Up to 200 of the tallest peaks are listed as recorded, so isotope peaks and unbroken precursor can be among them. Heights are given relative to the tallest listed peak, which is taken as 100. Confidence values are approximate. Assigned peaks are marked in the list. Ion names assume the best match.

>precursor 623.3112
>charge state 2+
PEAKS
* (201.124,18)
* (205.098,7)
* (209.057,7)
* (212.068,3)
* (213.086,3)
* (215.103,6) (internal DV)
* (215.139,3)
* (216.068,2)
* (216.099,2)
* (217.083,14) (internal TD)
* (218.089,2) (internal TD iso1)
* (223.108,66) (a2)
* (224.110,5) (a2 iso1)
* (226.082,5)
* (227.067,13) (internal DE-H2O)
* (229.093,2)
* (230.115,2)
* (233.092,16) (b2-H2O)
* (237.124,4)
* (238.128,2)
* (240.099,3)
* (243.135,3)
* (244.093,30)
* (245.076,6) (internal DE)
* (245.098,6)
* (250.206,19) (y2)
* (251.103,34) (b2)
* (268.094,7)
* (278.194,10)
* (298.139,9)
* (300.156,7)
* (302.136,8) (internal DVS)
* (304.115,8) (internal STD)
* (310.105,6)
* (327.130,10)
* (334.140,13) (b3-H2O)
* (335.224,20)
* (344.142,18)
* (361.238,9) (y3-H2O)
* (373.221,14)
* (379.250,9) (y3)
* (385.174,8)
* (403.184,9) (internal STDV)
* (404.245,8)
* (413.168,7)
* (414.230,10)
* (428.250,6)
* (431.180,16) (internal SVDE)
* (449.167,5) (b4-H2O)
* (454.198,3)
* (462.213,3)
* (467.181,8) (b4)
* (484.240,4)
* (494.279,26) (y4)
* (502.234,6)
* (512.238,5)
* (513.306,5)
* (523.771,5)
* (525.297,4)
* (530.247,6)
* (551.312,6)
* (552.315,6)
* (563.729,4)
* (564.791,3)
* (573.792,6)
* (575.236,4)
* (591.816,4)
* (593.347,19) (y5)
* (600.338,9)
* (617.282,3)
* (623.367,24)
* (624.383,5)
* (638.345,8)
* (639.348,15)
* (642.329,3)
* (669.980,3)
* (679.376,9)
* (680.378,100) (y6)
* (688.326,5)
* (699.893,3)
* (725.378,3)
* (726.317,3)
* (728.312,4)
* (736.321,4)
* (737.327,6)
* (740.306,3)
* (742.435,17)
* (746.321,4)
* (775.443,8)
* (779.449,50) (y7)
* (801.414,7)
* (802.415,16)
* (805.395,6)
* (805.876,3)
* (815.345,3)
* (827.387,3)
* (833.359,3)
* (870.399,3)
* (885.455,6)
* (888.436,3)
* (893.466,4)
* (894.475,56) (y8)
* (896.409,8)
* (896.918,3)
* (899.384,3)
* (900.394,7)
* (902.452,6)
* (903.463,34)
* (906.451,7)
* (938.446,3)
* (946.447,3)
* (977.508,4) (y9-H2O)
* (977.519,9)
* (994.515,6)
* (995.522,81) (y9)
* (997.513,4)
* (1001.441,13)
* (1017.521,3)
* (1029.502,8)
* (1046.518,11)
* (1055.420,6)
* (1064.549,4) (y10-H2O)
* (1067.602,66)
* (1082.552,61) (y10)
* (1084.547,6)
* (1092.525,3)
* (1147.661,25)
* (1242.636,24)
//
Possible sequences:
1) YSTDVSVDEVK(+4) (confidence 0.99)
Mods: a SILAC label on K11; Precursor mass error: +0.3 ppm; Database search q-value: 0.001; Precursor neutral mass: 1244.608 Da

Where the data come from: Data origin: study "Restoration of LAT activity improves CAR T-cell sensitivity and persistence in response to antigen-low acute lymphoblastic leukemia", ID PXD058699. The sample was taken from Homo sapiens. Digestion of the proteins employed trypsin. Note that the instrument was Q Exactive HF-X. Multiply charged fragments may be listed at their singly charged m/z, since the data were charge-deconvoluted.